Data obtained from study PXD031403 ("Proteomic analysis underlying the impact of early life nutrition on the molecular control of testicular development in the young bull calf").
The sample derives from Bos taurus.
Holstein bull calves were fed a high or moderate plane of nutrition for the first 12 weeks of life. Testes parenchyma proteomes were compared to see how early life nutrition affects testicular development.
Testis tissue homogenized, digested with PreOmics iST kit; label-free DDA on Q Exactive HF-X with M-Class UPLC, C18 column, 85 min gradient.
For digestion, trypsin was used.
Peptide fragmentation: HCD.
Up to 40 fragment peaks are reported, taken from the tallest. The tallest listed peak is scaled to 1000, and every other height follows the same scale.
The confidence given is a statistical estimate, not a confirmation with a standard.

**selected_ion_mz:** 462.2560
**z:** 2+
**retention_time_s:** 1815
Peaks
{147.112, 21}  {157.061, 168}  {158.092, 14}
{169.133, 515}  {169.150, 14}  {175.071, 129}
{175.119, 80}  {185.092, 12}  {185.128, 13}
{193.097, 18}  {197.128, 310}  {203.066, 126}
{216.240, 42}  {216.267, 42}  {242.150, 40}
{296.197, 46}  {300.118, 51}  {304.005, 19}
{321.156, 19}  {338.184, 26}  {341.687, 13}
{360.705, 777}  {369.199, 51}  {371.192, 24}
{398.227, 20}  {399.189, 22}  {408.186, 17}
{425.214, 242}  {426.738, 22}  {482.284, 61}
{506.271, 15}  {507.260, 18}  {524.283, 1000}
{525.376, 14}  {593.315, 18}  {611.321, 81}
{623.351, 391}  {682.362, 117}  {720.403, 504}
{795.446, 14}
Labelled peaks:
158.092,y1-NH3
175.119,y1
242.150,b3
341.687,y6(2+)
369.199,y3
398.227,y7(2+)
426.738,y8(2+)
482.284,y4
593.315,y5-H2O
611.321,y5
682.362,y6
795.446,y7
Assignment: AGLAELGHR
Probability: 0.90
PTMs: none; Theoretical neutral mass: 922.4985 Da; Error: -1.1 ppm; Share of listed intensity explained: 10%; Source protein: Pre-B-cell leukemia transcription factor-interacting protein 1 (PBXIP1, A6QLY7); Protein positions: 430-438; Protein's organism: Bos taurus
Likely co-fragmented peptide: SDPVVSYR, 2+, precursor 461.74. Ions: b2 203.066, b3 300.118, y2 338.184, b4 399.189, y3 425.214, y4 524.283, y5 623.351, y6 720.403